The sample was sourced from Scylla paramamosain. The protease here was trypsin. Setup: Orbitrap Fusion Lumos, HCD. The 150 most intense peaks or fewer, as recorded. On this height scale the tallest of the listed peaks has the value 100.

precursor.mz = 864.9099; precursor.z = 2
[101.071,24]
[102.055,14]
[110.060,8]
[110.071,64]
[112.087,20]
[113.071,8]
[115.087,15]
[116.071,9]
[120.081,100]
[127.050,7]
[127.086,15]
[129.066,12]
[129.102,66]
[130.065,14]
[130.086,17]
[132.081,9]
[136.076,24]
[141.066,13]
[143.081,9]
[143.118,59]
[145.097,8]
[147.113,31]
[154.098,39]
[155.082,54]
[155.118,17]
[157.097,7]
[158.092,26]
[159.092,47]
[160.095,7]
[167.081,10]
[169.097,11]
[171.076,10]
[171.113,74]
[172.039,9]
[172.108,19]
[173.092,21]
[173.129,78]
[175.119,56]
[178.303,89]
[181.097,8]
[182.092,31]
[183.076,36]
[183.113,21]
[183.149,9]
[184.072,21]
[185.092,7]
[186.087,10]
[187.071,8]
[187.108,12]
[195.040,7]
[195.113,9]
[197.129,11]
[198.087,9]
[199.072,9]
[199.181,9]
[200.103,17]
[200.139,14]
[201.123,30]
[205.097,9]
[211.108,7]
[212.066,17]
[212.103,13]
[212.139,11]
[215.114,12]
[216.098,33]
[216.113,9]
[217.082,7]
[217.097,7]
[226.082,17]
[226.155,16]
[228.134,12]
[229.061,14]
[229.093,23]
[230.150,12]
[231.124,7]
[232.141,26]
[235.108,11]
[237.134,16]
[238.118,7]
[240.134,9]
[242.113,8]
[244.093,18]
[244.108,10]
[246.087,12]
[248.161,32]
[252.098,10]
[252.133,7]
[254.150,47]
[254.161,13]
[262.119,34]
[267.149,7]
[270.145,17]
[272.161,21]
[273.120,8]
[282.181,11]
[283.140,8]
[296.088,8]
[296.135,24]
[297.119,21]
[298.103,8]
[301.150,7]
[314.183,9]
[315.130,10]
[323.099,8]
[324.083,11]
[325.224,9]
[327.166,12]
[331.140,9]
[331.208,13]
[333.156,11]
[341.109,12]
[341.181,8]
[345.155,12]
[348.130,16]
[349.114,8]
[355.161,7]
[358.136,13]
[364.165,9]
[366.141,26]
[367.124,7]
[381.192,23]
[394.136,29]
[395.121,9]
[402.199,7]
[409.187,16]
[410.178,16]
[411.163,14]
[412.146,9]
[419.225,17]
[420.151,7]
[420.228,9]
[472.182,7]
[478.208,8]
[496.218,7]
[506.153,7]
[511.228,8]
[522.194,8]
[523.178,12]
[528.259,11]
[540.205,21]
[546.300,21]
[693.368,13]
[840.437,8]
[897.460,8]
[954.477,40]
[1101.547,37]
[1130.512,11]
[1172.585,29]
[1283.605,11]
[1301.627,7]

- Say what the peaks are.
  175.119 -> y1 +R, 232.141 -> y2 +G, 331.208 -> y3 +V, 546.300 -> y5 +SQ, 693.368 -> y6 +F, 840.437 -> y7 +F, 897.460 -> y8 +G, 954.477 -> y9 +G, 1101.547 -> y10 +F, 1172.585 -> y11 +A, 1301.627 -> y12 +E, 200.103 -> b2 +QA, 158.092 -> y1-NH3, 215.114 -> y2-NH3, 314.183 -> y3-NH3, 1283.605 -> y12-H2O, 182.092 -> b2-H2O, 183.076 -> b2-NH3, 296.135 -> b3-H2O, 297.119 -> b3-NH3, 410.178 -> b4-H2O, 411.163 -> b4-NH3, 540.205 -> b5-NH3, 101.071 -> a1, 172.108 -> a2, 262.119 -> int. FGG, 315.130 -> int. NEA, 333.156 -> int. AFGG, 358.136 -> int. NNE, 409.187 -> int. FGGF, 102.055 -> immonium E, 112.087 -> immonium R-NH3, 120.081 -> immonium F

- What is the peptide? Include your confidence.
  #1 QANNEAFGGFFSQVGR (prob. 0.99)

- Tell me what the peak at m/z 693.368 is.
  Ion: y6. m/z: 693.368. Corresponds to the last 6 residues (FSQVGR), charge 1+.

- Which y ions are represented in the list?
  y1, y2, y3, y5, y6, y7, y8, y9, y10, y11 and y12.

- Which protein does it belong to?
  NIPSNAP domain-containing protein (O3P69_006000, A0AAW0U4B8), residues 208 to 223.

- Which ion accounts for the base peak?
  The peak at m/z 120.081 comes from immonium F, that is, the immonium ion of phenylalanine.